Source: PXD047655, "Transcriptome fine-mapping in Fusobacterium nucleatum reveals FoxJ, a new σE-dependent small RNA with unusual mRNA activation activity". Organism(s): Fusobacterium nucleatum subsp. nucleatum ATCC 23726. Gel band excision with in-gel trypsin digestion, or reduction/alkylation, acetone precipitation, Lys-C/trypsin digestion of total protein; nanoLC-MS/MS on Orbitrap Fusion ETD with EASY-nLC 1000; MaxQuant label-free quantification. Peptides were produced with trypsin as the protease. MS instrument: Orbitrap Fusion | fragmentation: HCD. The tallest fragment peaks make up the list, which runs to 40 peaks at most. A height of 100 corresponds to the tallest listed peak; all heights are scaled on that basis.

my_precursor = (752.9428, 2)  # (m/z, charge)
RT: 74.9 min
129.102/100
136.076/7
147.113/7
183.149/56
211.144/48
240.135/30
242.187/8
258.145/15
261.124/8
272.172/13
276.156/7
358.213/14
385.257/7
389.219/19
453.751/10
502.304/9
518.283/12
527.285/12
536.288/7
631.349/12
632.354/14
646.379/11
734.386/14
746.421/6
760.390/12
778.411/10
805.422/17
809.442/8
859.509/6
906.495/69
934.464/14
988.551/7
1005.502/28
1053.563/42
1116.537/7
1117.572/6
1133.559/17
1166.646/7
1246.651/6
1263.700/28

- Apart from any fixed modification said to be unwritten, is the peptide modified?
  No reportable modification.

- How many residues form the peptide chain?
  Residue count: 12.

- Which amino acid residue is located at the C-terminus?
  Residue: lysine (K).

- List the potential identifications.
  LKPIFPYKLEEK
Confidence: high
Not ruled out: none in contention

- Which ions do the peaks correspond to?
  * 147.11 = y1
* 276.16 = y2
* 518.28 = y4
* 646.38 = y5
* 809.44 = y6
* 906.50 = y7
* 453.75 = y7++
* 1053.56 = y8
* 527.29 = y8++
* 1166.65 = y9
* 1263.70 = y10
* 632.35 = y10++
* 242.19 = b2
* 859.51 = b7
* 129.10 = y1-H2O
* 258.15 = y2-H2O
* 358.21 = internal PIF
* 389.22 = internal PYK
* 502.30 = internal PYKL
* 536.29 = internal FPYK
* 631.35 = internal PYKLE
* 746.42 = internal PIFPYK
* 760.39 = internal PYKLEE
* 136.08 = immonium Y
Further peaks fit a co-eluting peptide: GTVIQAEAGYEIPR [z=2] - y2 272.17, y3 385.26, y6 734.39, y7 805.42, y8 934.46, y9 1005.50, y10 1133.56, y11 1246.65